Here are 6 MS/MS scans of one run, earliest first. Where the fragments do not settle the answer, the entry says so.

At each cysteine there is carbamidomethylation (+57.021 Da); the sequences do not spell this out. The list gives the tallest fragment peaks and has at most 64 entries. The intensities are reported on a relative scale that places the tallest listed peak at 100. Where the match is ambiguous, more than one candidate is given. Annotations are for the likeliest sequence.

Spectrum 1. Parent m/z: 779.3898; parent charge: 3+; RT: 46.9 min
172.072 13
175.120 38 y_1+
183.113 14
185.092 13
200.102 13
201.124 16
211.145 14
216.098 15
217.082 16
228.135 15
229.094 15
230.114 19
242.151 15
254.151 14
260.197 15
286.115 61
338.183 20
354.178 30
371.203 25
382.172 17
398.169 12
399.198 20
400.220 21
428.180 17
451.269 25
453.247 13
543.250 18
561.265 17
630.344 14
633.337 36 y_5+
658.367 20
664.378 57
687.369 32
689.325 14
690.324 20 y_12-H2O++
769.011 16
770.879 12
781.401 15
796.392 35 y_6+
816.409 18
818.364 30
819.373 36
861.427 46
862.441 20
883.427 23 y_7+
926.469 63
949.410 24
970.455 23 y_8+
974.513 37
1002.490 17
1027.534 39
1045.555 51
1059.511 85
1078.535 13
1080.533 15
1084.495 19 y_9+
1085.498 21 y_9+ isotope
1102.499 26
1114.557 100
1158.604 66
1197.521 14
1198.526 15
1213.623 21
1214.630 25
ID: VPLVQQWSPDTNSSYTQTQR via the M+1 peak, probability 0.85
Order taken from the database: V1-T11, T16-Q19

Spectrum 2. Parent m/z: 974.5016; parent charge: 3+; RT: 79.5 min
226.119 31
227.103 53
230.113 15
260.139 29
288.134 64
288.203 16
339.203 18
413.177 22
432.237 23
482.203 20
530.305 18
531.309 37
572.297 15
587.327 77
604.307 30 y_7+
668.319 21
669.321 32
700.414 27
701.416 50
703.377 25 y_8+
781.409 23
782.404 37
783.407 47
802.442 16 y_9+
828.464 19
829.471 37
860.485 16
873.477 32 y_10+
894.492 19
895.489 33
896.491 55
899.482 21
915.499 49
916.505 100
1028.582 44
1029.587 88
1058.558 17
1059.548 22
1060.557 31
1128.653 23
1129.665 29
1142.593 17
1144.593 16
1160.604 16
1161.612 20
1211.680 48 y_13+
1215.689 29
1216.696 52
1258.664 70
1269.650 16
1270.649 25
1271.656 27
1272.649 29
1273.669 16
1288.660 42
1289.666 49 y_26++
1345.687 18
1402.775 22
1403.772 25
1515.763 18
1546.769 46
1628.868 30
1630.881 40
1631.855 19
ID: VQ[+0.9840]DAFSQLGTSVSFELPQIAVVGGQSAGK, probability 0.30; or VQDAFSQ[+0.9840]LGTSVSFELPQIAVVGGQSAGK, probability 0.25; or VQDAFSQLGTSVSFELPQIAVVGGQSAGK via the M+1 peak, probability 0.05
The extra dalton could be deamidation or an isotope peak.

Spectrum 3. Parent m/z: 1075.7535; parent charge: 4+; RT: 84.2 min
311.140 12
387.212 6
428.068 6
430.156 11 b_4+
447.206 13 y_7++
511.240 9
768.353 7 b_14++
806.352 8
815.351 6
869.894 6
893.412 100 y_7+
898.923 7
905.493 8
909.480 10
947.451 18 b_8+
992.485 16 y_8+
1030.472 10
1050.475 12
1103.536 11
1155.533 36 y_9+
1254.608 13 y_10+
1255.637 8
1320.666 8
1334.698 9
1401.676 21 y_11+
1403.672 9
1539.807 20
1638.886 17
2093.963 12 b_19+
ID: NADELFTRPDFSAASDIGWPDSFNSGVFVYVPNNETYR via the M+2 peak, probability 0.55

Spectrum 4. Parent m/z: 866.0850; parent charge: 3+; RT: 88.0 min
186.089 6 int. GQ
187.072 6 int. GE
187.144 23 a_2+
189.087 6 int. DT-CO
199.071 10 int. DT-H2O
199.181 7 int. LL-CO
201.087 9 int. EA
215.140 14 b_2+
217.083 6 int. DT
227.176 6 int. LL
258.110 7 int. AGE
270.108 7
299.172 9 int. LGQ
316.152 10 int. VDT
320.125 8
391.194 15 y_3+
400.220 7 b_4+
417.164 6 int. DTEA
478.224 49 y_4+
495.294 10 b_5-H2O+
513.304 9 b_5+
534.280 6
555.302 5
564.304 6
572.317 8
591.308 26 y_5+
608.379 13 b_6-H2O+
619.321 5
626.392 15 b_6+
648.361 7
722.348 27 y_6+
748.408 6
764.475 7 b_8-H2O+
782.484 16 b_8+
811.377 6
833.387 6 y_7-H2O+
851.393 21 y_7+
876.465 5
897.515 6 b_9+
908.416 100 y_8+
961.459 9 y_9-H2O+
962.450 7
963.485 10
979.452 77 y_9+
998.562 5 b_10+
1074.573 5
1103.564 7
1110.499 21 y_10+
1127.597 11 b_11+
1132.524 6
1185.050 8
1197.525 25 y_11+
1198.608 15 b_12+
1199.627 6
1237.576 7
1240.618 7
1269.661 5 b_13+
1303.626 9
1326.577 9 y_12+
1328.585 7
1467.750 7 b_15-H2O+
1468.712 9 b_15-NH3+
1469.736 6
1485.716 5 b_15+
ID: TLGQLLGVDTEAAESMAGEMISSER via the M+1 peak, probability 0.99
Order taken from the database: T1-L2, G3-Q4, G7-V8, S23-R25

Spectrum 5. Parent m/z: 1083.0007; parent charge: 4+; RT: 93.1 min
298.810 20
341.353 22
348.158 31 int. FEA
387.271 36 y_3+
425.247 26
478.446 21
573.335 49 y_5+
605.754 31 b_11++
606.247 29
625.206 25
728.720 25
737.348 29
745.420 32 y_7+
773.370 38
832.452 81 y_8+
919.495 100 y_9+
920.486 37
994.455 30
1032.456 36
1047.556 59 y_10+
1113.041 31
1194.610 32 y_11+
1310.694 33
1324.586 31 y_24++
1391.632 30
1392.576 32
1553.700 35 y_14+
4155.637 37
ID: AQDVHGNENNMINIQDSDFAVFEALDEDFQSSTAGEVLR via the M+3 peak, probability 0.80

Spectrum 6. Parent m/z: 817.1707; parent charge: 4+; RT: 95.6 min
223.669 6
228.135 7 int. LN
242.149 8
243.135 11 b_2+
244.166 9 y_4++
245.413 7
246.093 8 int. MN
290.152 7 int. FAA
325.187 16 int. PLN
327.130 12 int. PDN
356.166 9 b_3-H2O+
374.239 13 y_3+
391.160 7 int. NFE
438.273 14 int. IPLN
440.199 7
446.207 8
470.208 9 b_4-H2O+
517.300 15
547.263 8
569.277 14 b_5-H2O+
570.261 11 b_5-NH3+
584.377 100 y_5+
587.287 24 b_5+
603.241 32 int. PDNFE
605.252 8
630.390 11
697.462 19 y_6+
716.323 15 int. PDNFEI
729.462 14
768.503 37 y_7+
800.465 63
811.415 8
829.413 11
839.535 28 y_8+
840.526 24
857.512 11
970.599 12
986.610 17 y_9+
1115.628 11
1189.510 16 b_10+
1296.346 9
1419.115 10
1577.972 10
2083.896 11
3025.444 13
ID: ELMNVPDNFEILFMQGGGTGQFAAIPLNLK via the M+1 peak, probability 0.90
Order taken from the database: E1-L2, M3-V5, P6-E10, I11-Q21, N28-K30

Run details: The peptides come from proteins digested with trypsin. For these spectra the fragmentation method was HCD.